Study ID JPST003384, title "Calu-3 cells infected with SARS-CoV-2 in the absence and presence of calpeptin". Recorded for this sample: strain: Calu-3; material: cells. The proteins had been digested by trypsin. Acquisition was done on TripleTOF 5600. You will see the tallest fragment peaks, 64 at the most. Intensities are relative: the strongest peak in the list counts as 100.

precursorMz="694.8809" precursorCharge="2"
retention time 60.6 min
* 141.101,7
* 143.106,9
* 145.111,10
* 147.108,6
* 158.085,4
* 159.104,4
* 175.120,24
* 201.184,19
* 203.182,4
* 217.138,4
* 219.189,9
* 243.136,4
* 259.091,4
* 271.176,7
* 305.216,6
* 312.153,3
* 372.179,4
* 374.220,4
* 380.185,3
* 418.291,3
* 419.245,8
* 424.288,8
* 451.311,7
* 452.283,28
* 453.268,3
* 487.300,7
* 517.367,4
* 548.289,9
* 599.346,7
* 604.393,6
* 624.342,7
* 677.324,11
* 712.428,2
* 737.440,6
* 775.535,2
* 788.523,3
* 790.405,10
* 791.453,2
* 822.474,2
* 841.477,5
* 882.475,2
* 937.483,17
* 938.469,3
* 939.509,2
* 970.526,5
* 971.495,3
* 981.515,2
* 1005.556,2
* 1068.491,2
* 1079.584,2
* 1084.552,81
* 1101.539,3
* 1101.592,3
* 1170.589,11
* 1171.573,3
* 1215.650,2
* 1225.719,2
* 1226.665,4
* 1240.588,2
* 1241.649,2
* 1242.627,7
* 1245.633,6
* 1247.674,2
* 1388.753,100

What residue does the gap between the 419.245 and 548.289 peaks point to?
Gap of 129.044 observed, consistent with residue mass 129.043 for glutamate (E).

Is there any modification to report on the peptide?
Yes. To report: an iTRAQ 8-plex tag on the N-terminus.

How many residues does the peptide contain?
A total of 8 residues.

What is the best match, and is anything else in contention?
[iTRAQ8plex]-FFIEEMIR
P(correct): 99%
Other contenders: n/a

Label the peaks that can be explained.
y1 (175.120) | y3 (419.245) | y4 (548.289) | y5 (677.324) | y6 (790.405) | y7 (937.483) | b1 (452.283) | b2 (599.346) | b3 (712.428) | b4 (841.477) | b5 (970.526) | b6 (1101.539) | y2-NH3 (271.176) | a1 (424.288) | p (1388.753) | int. IEE (372.179)

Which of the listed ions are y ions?
y1, y3, y4, y5, y6 and y7.

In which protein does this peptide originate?
UDP-glucose 4-epimerase (GALE, Q14376), residues 162 to 169.

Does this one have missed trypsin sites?
Missed sites: 0.

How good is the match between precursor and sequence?
Referenced to the computed m/z of 694.8811, the error is -0.3 ppm.